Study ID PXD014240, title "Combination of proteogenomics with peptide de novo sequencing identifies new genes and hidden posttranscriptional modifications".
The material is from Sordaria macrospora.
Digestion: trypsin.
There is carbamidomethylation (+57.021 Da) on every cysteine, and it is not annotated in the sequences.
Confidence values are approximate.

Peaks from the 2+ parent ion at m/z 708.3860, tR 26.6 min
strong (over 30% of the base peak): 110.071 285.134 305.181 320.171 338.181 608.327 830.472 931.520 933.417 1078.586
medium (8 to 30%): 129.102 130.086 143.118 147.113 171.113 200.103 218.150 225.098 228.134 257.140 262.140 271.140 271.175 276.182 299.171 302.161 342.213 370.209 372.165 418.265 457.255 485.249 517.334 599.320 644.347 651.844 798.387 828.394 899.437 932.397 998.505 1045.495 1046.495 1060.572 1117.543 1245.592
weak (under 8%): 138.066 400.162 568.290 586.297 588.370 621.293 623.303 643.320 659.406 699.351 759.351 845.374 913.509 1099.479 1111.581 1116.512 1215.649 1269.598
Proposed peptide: ISHFTGNAAVLSAK
Estimated probability: 0.99
Molecular formula: C63H102N18O19
Mass error: +0.4 ppm
Matched intensity: 70%
Protein match: Senescence domain-containing protein (SMACR_00747, A0A8S8ZV82)
Position in protein: 322-335
Neutral mass: 1414.757 Da
Order not shown by the fragments: none
Matched peaks:
110.071,imm H
129.102,y1-H2O
130.086,y1-NH3
147.113,y1
218.150,y2
225.098,internal-SH
257.140,internal-HF-CO
285.134,internal-HF
305.181,y3
320.171,b3-H2O
338.181,b3
372.165,internal-SHF
418.265,y4
457.255,y10-H2O++
485.249,b4
517.334,y5
568.290,b5-H2O
586.297,b5
588.370,y6
599.320,y12-H2O++
608.327,y12++
643.320,b6
651.844,y13++
659.406,y7
828.394,b8
830.472,y9
899.437,b9
913.509,y10-H2O
931.520,y10
998.505,b10
1060.572,y11-H2O
1078.586,y11
1111.581,b11
1215.649,y12
Further peaks fit a co-eluting peptide: VAGAAISSHMDIDK, charge 2, m/z 707.85; its peaks: b2 171.113, b3 228.134, y2 262.140, b4 299.171, b5 370.209, y5 621.293, y9 1045.495